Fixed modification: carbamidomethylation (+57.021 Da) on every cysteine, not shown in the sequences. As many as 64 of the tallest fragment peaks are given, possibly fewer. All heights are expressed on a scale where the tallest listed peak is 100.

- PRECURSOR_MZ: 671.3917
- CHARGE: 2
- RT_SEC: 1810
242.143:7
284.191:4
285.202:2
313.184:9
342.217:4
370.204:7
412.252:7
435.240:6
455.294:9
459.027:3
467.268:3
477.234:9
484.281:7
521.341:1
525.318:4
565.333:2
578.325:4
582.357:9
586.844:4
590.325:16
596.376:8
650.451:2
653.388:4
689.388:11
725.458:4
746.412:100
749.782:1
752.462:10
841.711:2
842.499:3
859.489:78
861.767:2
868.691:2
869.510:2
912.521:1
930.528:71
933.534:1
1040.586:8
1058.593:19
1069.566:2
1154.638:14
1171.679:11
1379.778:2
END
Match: AVLQAIGVISSQR
Certainty: secure, 99%
Elemental formula: C58H104N18O18; Monoisotopic mass: 1340.7776 Da; Precursor mass error: -6.5 ppm; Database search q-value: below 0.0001; Protein: Uncharacterized protein (PDIGIT_LOCUS7431, A0A9W4UER7); Position in protein: 1174-1186; Species: Periconia digitata
Ions assigned: b3 at 284.191, int LQA at 313.184, int QAIG at 370.204, b4 at 412.252, y4 at 477.234, y5 at 590.325, b6 at 596.376, b7 at 653.388, y6 at 689.388, y7 at 746.412, b8 at 752.462, y8 at 859.489, y9-H2O at 912.521, y9 at 930.528, y10-H2O at 1040.586, y10 at 1058.593, y11-NH3 at 1154.638, y11 at 1171.679

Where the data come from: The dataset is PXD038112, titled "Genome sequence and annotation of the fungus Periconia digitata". Origin (species): Periconia digitata. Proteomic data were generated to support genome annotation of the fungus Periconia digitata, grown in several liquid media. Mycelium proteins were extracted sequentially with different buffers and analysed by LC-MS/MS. Experimental condition: strain: Y3 (CNCM I-4278); material: mycelium. enzyme=trypsin. Acquired on timsTOF Pro.